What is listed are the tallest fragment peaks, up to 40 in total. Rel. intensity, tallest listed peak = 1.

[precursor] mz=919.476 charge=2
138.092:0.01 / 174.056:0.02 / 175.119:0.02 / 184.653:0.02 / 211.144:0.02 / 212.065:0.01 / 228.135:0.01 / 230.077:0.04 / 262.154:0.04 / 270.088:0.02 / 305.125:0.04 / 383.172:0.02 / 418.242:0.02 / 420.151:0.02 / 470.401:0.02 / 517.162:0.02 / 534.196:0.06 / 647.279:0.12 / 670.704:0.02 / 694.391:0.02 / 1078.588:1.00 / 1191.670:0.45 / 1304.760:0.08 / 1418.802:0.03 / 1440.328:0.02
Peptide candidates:
1. DNW(kyn)NILPSLSYIGVSR	fairly confident
Mods: oxidation to kynurenine on W3 | Bonds covered: 9 of 15
Marked peaks:
y1: 175.119
LP internal: 211.144
b2-18: 212.065
NI internal: 228.135
b2: 230.077
y2: 262.154
NW(kyn) internal: 305.125
y4: 418.242
b3: 420.151
b4: 534.196
b5: 647.279
y6: 694.391
y10: 1078.588
y11: 1191.670
y12: 1304.760
y13: 1418.802

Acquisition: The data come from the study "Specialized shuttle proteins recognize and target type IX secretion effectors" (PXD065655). Species sampled: Flavobacterium johnsoniae. Protein cleavage by trypsin. For these measurements the instrument was Q Exactive Plus. Processing: isotope clusters collapsed and converted to charge 1; other peaks left as measured.